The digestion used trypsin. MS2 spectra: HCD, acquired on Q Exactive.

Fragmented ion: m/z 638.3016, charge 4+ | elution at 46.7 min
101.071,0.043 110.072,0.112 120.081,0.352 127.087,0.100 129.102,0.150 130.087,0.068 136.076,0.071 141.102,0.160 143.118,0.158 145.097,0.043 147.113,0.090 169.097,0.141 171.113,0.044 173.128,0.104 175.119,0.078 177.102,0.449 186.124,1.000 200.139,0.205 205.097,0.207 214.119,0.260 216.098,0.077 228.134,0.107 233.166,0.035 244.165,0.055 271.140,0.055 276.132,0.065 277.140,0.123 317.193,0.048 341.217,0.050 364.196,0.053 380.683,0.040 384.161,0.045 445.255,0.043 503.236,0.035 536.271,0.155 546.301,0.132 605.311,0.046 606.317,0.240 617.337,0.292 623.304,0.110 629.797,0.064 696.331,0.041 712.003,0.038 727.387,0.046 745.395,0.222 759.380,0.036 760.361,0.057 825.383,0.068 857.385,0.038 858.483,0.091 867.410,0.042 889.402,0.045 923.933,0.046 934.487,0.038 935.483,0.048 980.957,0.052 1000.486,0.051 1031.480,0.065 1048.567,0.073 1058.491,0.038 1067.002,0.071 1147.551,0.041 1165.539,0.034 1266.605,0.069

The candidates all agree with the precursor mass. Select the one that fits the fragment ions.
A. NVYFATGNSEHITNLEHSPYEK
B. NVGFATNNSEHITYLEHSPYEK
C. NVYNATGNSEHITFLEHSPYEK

Answer: B
The number of matched b and y ions is 9 for A, 13 for B and 7 for C.

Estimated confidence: 99%
Interpreted peaks:
Imm-H 110.072
Imm-F 120.081
y1-H2O 129.102
y1-NH3 130.087
Imm-Y 136.076
y1 147.113
GF-CO internal 177.102
a2 186.124
GF internal 205.097
b2 214.119
TN internal 216.098
b3 271.140
GFA internal 276.132
y6^2+ 380.683
y4 536.271
y5 623.304
y6 760.361
y7 889.402
y15^2+ 923.933
y16^2+ 980.957
y17^2+ 1031.480
y18-NH3^2+ 1058.491
y18^2+ 1067.002
y9-H2O 1147.551
y10 1266.605
Probable co-eluting peptide: GINSNNLESQLQATQAAR/3 at m/z 638.99, with b2 171.113, y1 175.119, y3 317.193, y4 445.255, y5 546.301, y6 617.337, y7 745.395, y8 858.483